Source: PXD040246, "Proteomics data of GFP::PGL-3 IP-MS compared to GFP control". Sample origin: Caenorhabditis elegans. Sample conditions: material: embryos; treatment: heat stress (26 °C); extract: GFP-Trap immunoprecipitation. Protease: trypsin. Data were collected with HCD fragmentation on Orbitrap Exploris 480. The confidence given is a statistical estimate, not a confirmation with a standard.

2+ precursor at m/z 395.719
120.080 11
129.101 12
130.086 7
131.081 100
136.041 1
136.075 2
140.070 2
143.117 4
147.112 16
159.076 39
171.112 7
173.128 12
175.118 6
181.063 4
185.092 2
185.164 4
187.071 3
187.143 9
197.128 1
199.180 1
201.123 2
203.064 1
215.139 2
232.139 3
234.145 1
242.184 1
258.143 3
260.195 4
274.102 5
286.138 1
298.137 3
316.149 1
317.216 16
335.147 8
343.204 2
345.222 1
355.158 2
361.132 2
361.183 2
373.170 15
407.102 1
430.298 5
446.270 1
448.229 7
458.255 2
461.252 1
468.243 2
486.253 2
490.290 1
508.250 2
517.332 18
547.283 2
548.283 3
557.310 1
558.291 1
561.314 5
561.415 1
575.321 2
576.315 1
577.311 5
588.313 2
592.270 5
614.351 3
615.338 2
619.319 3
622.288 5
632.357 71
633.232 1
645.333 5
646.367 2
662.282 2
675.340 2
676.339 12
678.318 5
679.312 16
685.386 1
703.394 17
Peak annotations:
| m/z | ion |
|---|---|
| 129.101 | y1-H2O |
| 130.086 | y1-NH3 |
| 131.081 | a2 |
| 143.117 | IG-CO internal |
| 147.112 | y1 |
| 159.076 | b2 |
| 171.112 | IG internal |
| 173.128 | SI-CO internal |
| 187.071 | AD internal |
| 201.123 | SI internal |
| 203.064 | DS internal |
| 242.184 | y2-H2O |
| 258.143 | SIG internal |
| 260.195 | y2 |
| 274.102 | b3 |
| 298.137 | DSI-H2O internal |
| 316.149 | DSI internal |
| 317.216 | y3 |
| 361.132 | b4 |
| 373.170 | DSIG internal |
| 430.298 | y4 |
| 517.332 | y5 |
| 614.351 | y6-H2O |
| 632.357 | y6 |
| 685.386 | y7-H2O |
| 703.394 | y7 |
Putative IDs:
1) SADSIGIK (confidence 99%)
Share of listed intensity explained: 69% | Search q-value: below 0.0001 | Source protein: Ubiquitin-like modifier-activating enzyme ATG7 (atg-7, G5EBK4) | Location: 241-248 | Taxon: Caenorhabditis elegans | Order taken from the database: none